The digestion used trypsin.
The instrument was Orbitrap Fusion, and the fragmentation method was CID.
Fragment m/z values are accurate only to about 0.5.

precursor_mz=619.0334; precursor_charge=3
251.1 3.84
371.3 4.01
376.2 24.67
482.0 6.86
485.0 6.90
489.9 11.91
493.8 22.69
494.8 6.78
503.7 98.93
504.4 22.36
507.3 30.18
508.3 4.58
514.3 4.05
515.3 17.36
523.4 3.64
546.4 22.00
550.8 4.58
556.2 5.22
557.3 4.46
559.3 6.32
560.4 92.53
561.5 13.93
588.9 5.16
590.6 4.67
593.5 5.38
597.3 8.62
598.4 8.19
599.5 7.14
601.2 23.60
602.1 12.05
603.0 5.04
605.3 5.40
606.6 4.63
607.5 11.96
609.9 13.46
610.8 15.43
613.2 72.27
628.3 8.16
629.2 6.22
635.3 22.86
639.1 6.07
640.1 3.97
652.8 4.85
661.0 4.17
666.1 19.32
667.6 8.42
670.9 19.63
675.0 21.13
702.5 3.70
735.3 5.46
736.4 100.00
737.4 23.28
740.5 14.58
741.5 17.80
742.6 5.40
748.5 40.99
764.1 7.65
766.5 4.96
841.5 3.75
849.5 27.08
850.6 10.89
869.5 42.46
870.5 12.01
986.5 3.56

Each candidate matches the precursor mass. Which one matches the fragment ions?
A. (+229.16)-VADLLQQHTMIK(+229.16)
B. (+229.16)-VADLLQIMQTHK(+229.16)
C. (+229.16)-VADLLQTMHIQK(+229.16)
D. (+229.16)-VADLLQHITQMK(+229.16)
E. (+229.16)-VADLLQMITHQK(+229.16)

Answer: D ((+229.16)-VADLLQHITQMK(+229.16)). Matched ions (b and y): 11 for A, 13 for B, 12 for C, 19 for D and 14 for E.

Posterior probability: 99%
Matched peaks: {"376.2": "y(1)", "493.8": "y(6)^2", "503.7": "b(7)^2", "507.3": "y(2)", "508.3": "y(2) M+1", "515.3": "b(3)", "560.4": "b(8)^2", "610.8": "b(9)^2", "613.2": "precursor-18^3", "628.3": "b(4)", "635.3": "y(3)", "666.1": "b(10)-18^2", "670.9": "y(9)^2", "675.0": "b(10)^2", "736.4": "y(4)", "737.4": "y(4) M+1", "740.5": "b(11)^2", "741.5": "b(5)", "742.6": "b(5) M+1", "764.1": "y(11)^2", "849.5": "y(5)", "850.6": "y(5) M+1", "869.5": "b(6)", "870.5": "b(6) M+1", "986.5": "y(6)"}